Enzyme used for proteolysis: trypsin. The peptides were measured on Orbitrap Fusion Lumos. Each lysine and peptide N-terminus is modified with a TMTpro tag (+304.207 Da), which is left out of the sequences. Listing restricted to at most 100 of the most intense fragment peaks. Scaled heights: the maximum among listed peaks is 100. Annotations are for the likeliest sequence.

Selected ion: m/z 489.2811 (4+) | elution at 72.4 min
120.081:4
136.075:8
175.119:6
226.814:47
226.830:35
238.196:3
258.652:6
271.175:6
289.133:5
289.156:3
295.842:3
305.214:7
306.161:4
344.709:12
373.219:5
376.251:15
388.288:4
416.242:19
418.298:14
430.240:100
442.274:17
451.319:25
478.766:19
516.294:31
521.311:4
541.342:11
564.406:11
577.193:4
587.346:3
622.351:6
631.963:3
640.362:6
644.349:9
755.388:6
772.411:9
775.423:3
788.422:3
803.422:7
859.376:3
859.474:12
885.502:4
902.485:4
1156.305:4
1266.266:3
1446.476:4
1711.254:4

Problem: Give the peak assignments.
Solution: imm. F 120.081 | y1+ 175.119 | y4++ 258.652 | b2++ 271.175 | y2-NH3+ 289.133 | intact tag 305.214 | y2+ 306.161 | b3++ 344.709 | b4++ 373.219 | b5++ 430.240 | b1+ 442.274 | b6++ 478.766 | y4+ 516.294 | b2+ 541.342 | y5+ 644.349 | y6-NH3+ 755.388 | y6+ 772.411 | b5+ 859.474 | y7+ 885.502

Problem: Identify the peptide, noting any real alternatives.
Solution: HVFGNPLIQQPLMR
Certainty: very high